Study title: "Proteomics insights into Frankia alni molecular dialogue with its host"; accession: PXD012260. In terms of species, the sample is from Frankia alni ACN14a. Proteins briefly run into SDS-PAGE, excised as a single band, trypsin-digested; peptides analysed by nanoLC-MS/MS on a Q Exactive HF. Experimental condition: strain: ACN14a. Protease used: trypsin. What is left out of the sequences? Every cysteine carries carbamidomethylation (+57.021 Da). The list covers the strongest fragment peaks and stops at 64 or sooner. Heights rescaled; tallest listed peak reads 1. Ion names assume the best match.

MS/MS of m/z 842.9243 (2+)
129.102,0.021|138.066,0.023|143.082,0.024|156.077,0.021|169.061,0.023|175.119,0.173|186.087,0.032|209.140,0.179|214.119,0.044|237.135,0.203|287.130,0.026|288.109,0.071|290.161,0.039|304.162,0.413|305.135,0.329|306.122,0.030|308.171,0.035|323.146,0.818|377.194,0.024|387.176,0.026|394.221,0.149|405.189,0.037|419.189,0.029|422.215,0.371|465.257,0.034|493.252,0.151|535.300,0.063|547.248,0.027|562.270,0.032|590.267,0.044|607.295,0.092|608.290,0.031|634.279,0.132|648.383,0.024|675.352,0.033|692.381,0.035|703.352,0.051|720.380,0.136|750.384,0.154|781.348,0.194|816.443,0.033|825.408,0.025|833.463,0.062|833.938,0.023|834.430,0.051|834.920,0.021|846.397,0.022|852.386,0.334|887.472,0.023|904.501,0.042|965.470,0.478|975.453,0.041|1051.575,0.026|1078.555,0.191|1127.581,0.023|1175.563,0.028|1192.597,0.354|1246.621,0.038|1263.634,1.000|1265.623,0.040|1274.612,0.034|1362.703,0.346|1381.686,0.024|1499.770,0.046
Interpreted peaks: 169.061: b2-NH3, 175.119: y1, 186.087: b2, 209.140: internal HV-CO, 237.135: internal HV, 304.162: y2, 305.135: b3-H2O, 306.122: b3-NH3, 308.171: internal HVA, 323.146: b3, 394.221: a4, 405.189: b4-NH3, 419.189: y3, 422.215: b4, 465.257: a5, 493.252: b5, 547.248: y4, 590.267: b6-NH3, 607.295: b6, 634.279: y5, 692.381: a7, 703.352: b7-NH3, 720.380: b7, 750.384: y13²⁺, 781.348: y6, 816.443: b8-NH3, 833.463: b8, 852.386: y7, 887.472: b9-NH3, 904.501: b9, 965.470: y8, 1051.575: b10, 1078.555: y9, 1175.563: y10-NH3, 1192.597: y10, 1263.634: y11, 1362.703: y12, 1381.686: b13, 1499.770: y13
Candidates:
1) GQHVANILAFSQDER, almost certain
Molecular formula: C72H113N23O24
Mass error: +0.7 ppm
Share of listed intensity explained: 89%
Source protein: DNA gyrase subunit A (gyrA, Q0RUP1)
Protein positions: 590-604
Taxon: Frankia alni
Order not fixed by the main ion series: G1-Q2